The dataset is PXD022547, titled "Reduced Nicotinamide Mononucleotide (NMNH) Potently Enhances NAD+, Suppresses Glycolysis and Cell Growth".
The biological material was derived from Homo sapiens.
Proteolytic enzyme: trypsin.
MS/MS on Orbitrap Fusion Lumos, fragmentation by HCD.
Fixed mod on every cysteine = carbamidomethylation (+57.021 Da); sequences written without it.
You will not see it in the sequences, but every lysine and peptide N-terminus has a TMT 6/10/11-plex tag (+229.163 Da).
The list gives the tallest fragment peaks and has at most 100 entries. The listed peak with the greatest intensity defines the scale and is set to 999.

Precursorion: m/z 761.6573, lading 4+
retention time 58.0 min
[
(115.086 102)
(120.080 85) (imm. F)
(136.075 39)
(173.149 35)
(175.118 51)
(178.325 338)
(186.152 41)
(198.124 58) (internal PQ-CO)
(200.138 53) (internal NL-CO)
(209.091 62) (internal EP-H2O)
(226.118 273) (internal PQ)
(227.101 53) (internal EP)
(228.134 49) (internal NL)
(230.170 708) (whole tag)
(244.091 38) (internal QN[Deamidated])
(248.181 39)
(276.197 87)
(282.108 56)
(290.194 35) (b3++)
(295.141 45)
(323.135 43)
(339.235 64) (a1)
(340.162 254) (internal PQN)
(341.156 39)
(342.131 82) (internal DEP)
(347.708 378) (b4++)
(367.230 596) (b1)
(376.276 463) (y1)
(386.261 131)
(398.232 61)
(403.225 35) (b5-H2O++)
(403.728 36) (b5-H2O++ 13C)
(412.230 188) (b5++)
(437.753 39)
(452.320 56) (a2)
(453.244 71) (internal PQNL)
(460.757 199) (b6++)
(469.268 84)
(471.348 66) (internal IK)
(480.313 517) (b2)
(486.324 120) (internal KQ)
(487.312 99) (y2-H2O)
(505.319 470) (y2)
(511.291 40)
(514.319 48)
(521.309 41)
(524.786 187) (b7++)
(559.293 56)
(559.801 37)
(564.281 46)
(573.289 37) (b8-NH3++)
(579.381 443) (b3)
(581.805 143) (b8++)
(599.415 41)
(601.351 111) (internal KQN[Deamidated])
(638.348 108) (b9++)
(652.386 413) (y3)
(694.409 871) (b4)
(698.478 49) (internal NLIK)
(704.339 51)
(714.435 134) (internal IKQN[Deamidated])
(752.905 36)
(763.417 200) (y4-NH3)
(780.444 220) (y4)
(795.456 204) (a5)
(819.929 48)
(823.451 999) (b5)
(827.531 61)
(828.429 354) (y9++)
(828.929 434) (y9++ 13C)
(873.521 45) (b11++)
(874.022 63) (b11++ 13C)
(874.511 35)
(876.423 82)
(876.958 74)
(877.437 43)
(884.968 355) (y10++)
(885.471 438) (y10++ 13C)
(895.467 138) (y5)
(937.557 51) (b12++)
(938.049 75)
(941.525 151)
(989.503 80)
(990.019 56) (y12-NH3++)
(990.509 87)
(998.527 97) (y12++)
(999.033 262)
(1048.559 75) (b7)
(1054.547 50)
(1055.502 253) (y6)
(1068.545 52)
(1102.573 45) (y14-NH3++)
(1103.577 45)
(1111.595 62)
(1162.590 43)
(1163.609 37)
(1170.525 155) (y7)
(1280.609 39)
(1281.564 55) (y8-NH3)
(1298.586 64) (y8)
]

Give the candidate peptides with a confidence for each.
1) HLVDEPQNLIKQN[Deamidated]CDQFEK, 0.99

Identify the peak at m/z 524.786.
The peak at m/z 524.786 is the ion b7++, which here means the first 7 residues (HLVDEPQ), charge 2+.

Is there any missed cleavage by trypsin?
1, on the C-terminal side of K11.